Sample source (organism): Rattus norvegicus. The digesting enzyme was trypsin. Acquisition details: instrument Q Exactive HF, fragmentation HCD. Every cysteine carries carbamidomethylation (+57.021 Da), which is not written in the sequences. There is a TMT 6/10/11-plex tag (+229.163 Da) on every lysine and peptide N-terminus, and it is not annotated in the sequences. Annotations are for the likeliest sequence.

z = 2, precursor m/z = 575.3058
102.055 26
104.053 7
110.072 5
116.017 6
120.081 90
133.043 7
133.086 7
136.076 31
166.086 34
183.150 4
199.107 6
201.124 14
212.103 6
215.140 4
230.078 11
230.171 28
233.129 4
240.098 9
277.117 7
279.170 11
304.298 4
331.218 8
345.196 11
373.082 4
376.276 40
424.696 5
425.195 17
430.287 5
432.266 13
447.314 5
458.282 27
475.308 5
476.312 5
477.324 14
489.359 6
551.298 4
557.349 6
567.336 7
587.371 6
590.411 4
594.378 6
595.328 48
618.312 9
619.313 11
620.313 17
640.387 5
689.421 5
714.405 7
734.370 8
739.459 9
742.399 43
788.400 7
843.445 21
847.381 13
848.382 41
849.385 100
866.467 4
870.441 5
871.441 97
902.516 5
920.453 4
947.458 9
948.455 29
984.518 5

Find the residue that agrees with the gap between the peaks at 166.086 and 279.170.
It works out to 113.084, which fits leucine or isoleucine (L/I) (residue mass 113.084).

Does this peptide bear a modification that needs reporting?
Negative.

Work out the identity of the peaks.
166.086 (y1 +F); 279.170 (y2 +I); 331.218 (b1 +T); 432.266 (b2 +T); 595.328 (b3 +Y); 742.399 (b4 +F); 871.441 (b5 +E); 984.518 (b6 +I); 567.336 (a3); 714.405 (a4); 843.445 (a5); 102.055 (E immonium); 120.081 (F immonium); 136.076 (Y immonium); 230.171 (cleaved tag)

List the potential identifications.
TTYFEIF (98%)

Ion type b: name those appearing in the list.
b1, b2, b3, b4, b5 and b6.

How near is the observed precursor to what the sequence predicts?
Referenced to the computed m/z of 575.3051, the error is +1.2 ppm.

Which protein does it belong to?
Filamin A (Flna, A0A8I5ZV49), residues 401 to 407.